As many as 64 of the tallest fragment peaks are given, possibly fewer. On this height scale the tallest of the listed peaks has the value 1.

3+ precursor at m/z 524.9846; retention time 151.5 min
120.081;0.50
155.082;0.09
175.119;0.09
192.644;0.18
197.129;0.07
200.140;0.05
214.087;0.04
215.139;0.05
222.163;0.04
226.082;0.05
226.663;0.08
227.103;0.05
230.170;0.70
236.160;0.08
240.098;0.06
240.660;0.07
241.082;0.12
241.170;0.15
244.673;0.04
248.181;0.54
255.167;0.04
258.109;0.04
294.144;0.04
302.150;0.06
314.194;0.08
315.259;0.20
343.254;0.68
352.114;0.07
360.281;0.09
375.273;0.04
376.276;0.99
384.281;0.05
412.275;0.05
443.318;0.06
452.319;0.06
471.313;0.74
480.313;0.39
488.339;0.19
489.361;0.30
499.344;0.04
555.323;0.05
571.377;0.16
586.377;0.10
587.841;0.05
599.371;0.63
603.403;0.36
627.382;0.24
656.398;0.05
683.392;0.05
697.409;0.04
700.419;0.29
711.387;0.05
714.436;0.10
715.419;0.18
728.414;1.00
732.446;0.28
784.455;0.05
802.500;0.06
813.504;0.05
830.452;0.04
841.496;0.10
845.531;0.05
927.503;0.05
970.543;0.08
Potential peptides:
#1 [TMT6plex]-LQQEIENLK[TMT6plex] (low, 50%)
#2 [TMT6plex]-LQQELENLK[TMT6plex] (low, 50%)
Neutral mass: 1571.932 Da
Identified fragments, assuming the first: 230.170 intact tag; 240.098 int. QE-H2O; 258.109 int. QE; 315.259 a1; 343.254 b1; 376.276 y1; 443.318 a2; 471.313 b2; 489.361 y2; 571.377 a3; 586.377 y3-NH3; 599.371 b3; 603.403 y3; 700.419 a4; 711.387 b4-NH3; 714.436 y4-H2O; 715.419 y4-NH3; 728.414 b4; 732.446 y4; 813.504 a5; 841.496 b5; 845.531 y5; 970.543 b6

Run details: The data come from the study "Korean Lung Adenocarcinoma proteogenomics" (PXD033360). The sample material stems from Homo sapiens. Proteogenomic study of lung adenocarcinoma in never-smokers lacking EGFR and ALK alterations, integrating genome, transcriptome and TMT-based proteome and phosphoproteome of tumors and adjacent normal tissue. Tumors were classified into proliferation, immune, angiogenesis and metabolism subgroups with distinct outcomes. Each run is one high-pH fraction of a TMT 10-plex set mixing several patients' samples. The proteins had been digested by trypsin. Fragmentation: HCD; instrument: Q Exactive.